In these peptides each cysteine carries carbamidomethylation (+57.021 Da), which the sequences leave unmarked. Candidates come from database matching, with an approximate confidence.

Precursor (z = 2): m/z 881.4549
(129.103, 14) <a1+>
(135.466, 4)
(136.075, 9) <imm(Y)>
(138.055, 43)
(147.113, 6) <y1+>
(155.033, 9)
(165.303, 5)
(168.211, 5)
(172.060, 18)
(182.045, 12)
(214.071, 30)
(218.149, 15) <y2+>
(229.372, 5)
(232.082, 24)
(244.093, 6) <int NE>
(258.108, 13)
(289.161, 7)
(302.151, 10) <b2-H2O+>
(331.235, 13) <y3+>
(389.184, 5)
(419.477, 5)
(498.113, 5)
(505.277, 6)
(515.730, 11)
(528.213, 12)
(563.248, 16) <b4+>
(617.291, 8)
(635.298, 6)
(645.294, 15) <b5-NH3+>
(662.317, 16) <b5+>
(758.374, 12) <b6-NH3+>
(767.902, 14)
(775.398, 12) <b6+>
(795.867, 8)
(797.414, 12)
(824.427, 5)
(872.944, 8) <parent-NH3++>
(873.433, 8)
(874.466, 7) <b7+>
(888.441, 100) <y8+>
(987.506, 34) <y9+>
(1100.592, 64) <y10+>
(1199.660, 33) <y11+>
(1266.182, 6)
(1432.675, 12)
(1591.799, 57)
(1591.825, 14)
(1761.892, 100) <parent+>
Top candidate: [Formyl]-KYNEVLVGQNEELAK
P(correct): 0.55
Other candidates: K[Formyl]YNEVLVGQNEELAK (0.10); something unlisted (0.35)
The peaks do not settle the modification site.
Precursor neutral mass: 1760.895 Da

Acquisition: The origin of the sample is Flavobacterium johnsoniae. Recorded for this sample: strain: CJ1827 (streptomycin-resistant derivative of ATCC 17061); material: cell lysate; medium: Casitone Yeast Extract (CYE); extract: anti-GFP co-immunoprecipitation after DSSO cross-linking. Enzymatic digestion was performed using trypsin. These spectra were measured on Q Exactive Plus. Fragments with a clear isotope pattern were recalculated as singly charged ions.